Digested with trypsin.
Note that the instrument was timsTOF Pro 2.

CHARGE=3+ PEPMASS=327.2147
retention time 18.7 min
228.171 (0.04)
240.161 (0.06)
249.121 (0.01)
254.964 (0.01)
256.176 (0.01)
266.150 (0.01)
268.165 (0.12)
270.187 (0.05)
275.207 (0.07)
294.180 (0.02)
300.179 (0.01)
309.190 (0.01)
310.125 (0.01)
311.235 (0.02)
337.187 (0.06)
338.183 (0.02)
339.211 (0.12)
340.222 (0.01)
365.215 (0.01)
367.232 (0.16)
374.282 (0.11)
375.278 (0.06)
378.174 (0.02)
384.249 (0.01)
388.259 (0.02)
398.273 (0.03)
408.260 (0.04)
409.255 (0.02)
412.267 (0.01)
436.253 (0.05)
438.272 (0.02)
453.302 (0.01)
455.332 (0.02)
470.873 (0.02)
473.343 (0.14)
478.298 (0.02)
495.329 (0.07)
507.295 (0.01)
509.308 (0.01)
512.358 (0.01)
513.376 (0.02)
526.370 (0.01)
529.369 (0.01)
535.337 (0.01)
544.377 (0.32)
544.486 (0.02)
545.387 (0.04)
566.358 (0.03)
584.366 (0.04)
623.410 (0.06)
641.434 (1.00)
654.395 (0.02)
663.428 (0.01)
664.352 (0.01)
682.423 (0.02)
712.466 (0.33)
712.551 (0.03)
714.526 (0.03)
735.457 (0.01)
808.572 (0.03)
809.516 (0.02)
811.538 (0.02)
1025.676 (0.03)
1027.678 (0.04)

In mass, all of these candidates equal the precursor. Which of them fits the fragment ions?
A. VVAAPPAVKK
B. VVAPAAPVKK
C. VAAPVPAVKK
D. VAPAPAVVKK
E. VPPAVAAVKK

Answer D: VAPAPAVVKK. The counts of b and y ions that match are 3 for A, 5 for B, 5 for C, 10 for D and 4 for E.

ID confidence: 99%
Ions assigned:
- y_2, 275.207
- y_3, 374.282
- y_4, 473.343
- y_5, 544.377
- y_6, 641.434
- y_7, 712.466
- y_8, 809.516
- b_3, 268.165
- b_5, 436.253
- b_6, 507.295
- y_4-H2O, 455.332
- b_9-H2O++, 408.260
- VK internal, 228.171
- PAP internal, 266.150
- APAP internal, 337.187
- PAVV internal, 367.232
- AVVK internal, 398.273
- PAVVK internal, 495.329